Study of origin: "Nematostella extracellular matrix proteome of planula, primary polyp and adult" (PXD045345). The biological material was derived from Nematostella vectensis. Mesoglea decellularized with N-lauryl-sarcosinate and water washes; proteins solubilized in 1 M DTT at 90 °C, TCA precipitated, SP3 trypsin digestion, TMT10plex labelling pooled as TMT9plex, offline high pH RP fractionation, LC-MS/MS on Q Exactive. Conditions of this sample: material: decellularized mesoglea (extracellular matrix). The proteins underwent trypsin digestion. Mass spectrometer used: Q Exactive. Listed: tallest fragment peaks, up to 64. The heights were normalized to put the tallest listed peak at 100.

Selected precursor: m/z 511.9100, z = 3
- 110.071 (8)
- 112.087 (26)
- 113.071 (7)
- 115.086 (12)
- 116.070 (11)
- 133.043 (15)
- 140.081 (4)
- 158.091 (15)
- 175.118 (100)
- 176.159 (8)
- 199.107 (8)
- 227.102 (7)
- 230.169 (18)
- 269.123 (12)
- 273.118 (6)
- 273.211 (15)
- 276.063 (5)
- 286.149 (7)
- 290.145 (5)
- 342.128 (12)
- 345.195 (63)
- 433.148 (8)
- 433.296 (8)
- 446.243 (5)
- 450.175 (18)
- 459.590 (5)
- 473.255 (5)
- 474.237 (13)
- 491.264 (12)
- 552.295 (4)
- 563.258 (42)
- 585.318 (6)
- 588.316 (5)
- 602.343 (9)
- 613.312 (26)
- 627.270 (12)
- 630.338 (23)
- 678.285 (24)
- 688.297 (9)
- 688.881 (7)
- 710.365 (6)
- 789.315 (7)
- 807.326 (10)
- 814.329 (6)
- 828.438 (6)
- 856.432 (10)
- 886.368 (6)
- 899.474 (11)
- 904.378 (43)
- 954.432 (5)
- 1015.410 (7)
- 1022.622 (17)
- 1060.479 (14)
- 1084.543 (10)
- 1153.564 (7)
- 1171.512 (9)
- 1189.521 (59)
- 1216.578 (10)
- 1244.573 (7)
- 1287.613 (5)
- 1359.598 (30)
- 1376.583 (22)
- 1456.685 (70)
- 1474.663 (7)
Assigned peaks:
m/z 175.118: y1
m/z 290.145: y2
m/z 450.175: y3
m/z 563.258: y4
m/z 678.285: y5
m/z 807.326: y6
m/z 904.378: y7
m/z 1060.479: y8
m/z 1189.521: y9
m/z 345.195: b1
m/z 474.237: b2
m/z 630.338: b3
m/z 856.432: b5
m/z 1084.543: b7
m/z 1244.573: b8
m/z 1359.598: b9
m/z 158.091: y1-NH3
m/z 273.118: y2-NH3
m/z 433.148: y3-NH3
m/z 789.315: y6-H2O
m/z 886.368: y7-H2O
m/z 1171.512: y9-H2O
m/z 613.312: b3-NH3
m/z 710.365: b4-NH3
m/z 954.432: b6-NH3
m/z 446.243: a2
m/z 602.343: a3
m/z 828.438: a5
m/z 1216.578: a8
m/z 199.107: internal-PE-CO
m/z 227.102: internal-PE
m/z 276.063: internal-C(+57.02)D
m/z 286.149: internal-ER
m/z 342.128: internal-PED
m/z 112.087: immonium R-NH3
m/z 133.043: immonium C(cam)
m/z 230.169: tag ion
Peptide: (+229.16)-DERPEDIC(+57.02)DR
Assignment confidence: 99%
Mods: a TMT 6/10/11-plex tag on the N-terminus and carbamidomethylation on C8
Precursor mass error: -0.7 ppm
Bond coverage: 9 of 9
Species: Nematostella vectensis
Order taken from the database: none